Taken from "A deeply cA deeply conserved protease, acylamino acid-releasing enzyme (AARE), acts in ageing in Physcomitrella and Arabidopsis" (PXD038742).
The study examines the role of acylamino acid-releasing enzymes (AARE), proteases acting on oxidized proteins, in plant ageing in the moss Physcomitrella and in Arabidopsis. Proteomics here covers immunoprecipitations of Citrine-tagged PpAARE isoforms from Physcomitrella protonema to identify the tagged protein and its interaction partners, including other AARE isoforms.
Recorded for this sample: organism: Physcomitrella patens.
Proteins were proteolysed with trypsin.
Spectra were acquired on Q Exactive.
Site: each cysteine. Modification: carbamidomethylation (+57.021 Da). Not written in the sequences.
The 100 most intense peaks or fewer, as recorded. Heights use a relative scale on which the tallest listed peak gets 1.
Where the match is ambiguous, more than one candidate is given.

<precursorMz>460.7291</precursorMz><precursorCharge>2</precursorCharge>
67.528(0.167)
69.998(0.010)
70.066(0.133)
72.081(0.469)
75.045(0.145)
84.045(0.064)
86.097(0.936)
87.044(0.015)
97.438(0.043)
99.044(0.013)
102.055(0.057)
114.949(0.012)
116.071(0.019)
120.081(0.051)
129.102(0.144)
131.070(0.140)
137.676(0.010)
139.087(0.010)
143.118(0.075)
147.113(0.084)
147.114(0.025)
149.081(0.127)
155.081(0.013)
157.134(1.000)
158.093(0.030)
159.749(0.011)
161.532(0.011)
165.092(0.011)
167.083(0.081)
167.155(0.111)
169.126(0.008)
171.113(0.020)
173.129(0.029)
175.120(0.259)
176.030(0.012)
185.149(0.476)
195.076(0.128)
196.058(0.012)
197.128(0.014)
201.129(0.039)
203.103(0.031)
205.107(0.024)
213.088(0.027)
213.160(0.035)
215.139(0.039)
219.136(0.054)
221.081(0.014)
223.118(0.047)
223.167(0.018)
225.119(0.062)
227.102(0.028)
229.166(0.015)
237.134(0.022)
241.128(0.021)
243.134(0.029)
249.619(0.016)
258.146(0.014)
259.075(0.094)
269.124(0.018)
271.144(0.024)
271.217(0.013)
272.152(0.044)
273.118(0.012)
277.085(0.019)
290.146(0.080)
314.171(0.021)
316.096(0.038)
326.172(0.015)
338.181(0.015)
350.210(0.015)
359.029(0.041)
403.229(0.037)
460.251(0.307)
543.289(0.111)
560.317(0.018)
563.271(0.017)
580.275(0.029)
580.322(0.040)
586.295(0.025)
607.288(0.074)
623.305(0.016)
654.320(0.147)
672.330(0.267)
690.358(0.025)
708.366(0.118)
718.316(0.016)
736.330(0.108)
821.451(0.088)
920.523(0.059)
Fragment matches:
- imm(E-H2O), 84.045
- imm(L/I), 86.097
- imm(E), 102.055
- a2, 157.134
- y1-NH3, 158.093
- y1, 175.120
- y2-NH3, 273.118
- y2, 290.146
- b3, 314.171
- y3, 403.229
- y5-CH4SO, 543.289
- y5, 607.288
- y6-CH4SO, 672.330
- y6-H2O, 718.316
- y6, 736.330
Hits:
1) AIEM[+15.9949]GLDR: probable
Modifications: oxidation on M4 | Molecular formula: C37H65N11O14S | Bond coverage: 5 of 7 | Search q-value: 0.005 | Protein: Helicase ATP-binding domain-containing protein (LOC112282469, A0A2K1KLE9) | Location: 543-550 | Stretches of unproven order: A1-I2, M4-G5